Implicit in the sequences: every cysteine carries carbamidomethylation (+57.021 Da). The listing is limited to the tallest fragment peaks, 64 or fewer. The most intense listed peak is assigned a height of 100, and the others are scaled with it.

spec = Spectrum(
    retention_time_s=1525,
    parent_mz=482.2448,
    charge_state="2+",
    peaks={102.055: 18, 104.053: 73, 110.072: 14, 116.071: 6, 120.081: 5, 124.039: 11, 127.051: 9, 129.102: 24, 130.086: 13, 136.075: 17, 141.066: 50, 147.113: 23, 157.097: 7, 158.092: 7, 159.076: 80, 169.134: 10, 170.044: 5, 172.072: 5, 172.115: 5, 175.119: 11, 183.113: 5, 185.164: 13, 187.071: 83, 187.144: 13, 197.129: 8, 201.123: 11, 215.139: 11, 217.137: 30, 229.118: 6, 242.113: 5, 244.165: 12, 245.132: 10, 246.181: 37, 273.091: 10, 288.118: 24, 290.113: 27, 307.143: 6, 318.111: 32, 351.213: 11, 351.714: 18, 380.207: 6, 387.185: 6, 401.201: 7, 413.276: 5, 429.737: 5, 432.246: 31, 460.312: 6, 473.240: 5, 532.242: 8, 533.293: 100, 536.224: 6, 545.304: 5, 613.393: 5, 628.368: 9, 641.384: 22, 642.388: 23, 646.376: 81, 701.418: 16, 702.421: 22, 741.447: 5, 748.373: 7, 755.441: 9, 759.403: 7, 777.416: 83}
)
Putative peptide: GEMLTGEVK
Reliability: 99%
PTMs: none
Molecular formula: C40H70N10O15S
Share of listed intensity explained: 70%
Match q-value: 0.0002
Measured neutral mass: 962.475 Da
Order not fixed by the main ion series: G1-E2, G6-E7
Peak identities: y5 at 533.293, b2 at 187.071, y7 at 777.416, y6 at 646.376, a2 at 159.076, immonium M at 104.053, y2 at 246.181, b3 at 318.111, y4 at 432.246, internal ML-28 at 217.137, a3 at 290.113, internal TGE at 288.118, y1-18 at 129.102, y1 at 147.113, immonium E at 102.055, internal LT-28 at 187.144, y1-17 at 130.086, internal EV-28 at 201.123, internal LT at 215.139, internal ML at 245.132, y6-18 at 628.368, b5 at 532.242, internal LT-18 at 197.129, internal LTGE at 401.201, y7-18 at 759.403, y7-18(2+) at 380.207, internal TGEV at 387.185, internal EV at 229.118, precursor-18(2+) at 473.240

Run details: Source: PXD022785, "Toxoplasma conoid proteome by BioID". Species sampled: Toxoplasma gondii RH. Protease: trypsin. Acquisition instrument: Q Exactive.